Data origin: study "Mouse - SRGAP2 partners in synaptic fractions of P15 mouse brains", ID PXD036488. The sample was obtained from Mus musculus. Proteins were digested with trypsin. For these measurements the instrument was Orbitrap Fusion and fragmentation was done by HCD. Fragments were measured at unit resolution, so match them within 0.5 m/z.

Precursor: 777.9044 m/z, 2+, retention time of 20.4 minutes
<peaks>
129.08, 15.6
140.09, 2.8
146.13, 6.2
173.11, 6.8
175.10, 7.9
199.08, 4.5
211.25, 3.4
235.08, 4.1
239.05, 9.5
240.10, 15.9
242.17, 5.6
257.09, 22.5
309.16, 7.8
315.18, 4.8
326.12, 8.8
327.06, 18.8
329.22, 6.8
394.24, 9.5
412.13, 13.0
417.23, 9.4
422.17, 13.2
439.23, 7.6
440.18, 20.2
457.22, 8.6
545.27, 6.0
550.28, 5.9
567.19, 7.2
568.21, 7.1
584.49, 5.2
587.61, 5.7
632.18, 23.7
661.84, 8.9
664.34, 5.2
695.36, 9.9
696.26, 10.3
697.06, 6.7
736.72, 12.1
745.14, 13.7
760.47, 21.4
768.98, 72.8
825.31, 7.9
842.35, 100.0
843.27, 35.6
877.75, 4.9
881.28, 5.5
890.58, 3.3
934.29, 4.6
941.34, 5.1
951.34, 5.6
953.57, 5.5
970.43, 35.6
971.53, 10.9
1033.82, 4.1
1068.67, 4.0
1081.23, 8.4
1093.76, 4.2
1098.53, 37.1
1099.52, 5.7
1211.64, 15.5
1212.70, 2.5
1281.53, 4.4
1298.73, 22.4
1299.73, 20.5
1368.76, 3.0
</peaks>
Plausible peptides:
  QQSLQQPLSQNQR [99%]
Precursor mass error: +2.1 ppm
Share of listed intensity explained: 71%
Bonds covered: 9 of 12
From protein: Isoform 2 of Synaptotagmin-7 (Syt7, Q9R0N7-2)
Location: 105-117
Observed mass: 1553.794 Da
Order taken from the database: P7-L8, N11-Q12
Fragment assignments:
175.10	y1
239.05	b2-H2O
240.10	b2-NH3
257.09	b2
326.12	b3-H2O
327.06	b3-NH3
417.23	y3
422.17	y7 2+
439.23	b4-H2O
440.18	b4-NH3
457.22	b4
545.27	y4
567.19	b5-H2O
632.18	y5
695.36	b6-H2O
696.26	b6-NH3
768.98	precursor-H2O 2+
825.31	y7-NH3
842.35	y7
843.27	y7 M+1
953.57	y8-NH3
970.43	y8
971.53	y8 M+1
1098.53	y9
1099.52	y9 M+1
1211.64	y10
1212.70	y10 M+1
1281.53	y11-NH3
1298.73	y11
1299.73	y11 M+1